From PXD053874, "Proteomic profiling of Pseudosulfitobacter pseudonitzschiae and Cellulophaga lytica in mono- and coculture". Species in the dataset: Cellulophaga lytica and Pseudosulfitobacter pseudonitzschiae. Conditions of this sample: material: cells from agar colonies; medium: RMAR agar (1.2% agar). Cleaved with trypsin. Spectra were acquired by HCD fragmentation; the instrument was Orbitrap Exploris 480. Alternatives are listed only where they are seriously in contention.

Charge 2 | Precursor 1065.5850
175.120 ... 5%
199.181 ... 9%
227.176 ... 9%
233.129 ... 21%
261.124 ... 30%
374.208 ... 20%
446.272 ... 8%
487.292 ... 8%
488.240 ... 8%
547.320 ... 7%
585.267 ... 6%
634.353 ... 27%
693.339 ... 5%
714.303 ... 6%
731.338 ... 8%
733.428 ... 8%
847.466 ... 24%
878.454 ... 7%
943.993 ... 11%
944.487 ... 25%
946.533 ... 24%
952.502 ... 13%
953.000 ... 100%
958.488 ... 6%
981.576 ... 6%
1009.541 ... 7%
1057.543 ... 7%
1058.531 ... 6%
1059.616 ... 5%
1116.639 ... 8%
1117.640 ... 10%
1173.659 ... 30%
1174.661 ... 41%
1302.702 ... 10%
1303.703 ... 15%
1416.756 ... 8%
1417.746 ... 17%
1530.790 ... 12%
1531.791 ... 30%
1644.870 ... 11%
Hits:
1. ILPYLNNEGGIVNVSTGLTR (prob. 0.99)
PTMs: none | Mass error: +3.5 ppm | Share of listed intensity explained: 56% | Cleavages seen: 15 of 19 | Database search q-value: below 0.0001 | Source protein: 3-oxoacyl-(Acyl-carrier-protein) reductase (Celly_2355, F0RGW9) | Protein positions: 130-149 | Precursor neutral mass: 2129.155 Da
Assignments:
y12 13C	1174.661
y12	1173.659
y6	634.353
y18-NH3 2+ 13C	944.487
y8	847.466
y9	946.533
LPY internal	374.208
y13 13C	1303.703
y18 2+	952.502
y15	1530.790
y18-NH3 2+	943.993
y11 13C	1117.640
y13	1302.702
b2	227.176
a2	199.181
y4	446.272
b4	487.292
PYLNNE internal	731.338
y11	1116.639
y14	1416.756
y7	733.428
y5	547.320
y1	175.120
y10	1059.616